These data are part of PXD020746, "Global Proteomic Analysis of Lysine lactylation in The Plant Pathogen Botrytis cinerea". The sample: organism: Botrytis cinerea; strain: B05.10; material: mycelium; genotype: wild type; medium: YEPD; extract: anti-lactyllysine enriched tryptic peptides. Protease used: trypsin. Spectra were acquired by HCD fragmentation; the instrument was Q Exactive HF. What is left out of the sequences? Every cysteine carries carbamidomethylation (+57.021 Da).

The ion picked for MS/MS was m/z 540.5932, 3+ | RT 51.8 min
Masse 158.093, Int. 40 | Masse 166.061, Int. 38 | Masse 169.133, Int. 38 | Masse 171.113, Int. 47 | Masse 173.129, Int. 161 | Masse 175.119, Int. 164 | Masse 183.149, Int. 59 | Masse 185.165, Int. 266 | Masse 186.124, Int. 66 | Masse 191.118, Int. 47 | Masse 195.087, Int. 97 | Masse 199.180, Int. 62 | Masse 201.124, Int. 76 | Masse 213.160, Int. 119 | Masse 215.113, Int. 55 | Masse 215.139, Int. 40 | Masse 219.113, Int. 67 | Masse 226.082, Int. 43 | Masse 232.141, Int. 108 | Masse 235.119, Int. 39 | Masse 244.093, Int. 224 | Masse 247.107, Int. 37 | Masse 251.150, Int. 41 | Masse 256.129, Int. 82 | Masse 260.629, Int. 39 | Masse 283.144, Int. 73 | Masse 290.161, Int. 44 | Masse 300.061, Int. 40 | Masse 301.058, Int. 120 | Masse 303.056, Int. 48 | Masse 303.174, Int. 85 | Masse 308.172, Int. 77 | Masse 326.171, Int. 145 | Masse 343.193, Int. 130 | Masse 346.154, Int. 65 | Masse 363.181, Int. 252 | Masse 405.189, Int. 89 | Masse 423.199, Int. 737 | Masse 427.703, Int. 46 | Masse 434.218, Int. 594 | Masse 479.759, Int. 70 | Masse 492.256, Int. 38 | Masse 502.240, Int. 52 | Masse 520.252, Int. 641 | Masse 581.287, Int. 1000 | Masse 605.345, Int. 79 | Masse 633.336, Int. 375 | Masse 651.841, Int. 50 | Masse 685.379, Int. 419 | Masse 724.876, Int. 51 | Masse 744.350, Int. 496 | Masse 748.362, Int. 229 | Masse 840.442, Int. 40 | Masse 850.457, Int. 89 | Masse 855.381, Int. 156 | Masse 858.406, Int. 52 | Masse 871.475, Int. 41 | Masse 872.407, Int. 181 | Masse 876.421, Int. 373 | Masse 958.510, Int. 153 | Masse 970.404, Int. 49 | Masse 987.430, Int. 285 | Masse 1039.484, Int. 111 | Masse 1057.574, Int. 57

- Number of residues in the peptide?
  14 residues.

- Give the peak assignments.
  158.093: y1-NH3, 171.113: internal GL, 175.119: y1, 191.118: internal FA-CO, 195.087: b2, 215.113: y2-NH3, 219.113: internal FA, 232.141: y2, 244.093: internal DQ, 260.629: b5^2, 290.161: b3-H2O, 308.172: b3, 326.171: internal LDP, 346.154: y3-NH3, 363.181: y3, 405.189: b4-H2O, 423.199: b4, 434.218: y4, 492.256: a5, 502.240: b5-H2O, 520.252: b5, 581.287: y5, 605.345: a6, 633.336: b6, 744.350: y6, 748.362: b7, 855.381: y7-NH3, 858.406: b8-H2O, 872.407: y7, 876.421: b8, 970.404: y8-NH3, 987.430: y8, 1039.484: b9

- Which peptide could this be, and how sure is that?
  HGLDPIDQYFAMGR (0.99)

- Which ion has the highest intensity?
  m/z 581.287 is assigned as y5, that is, the last 5 residues (FAMGR), charge 1+.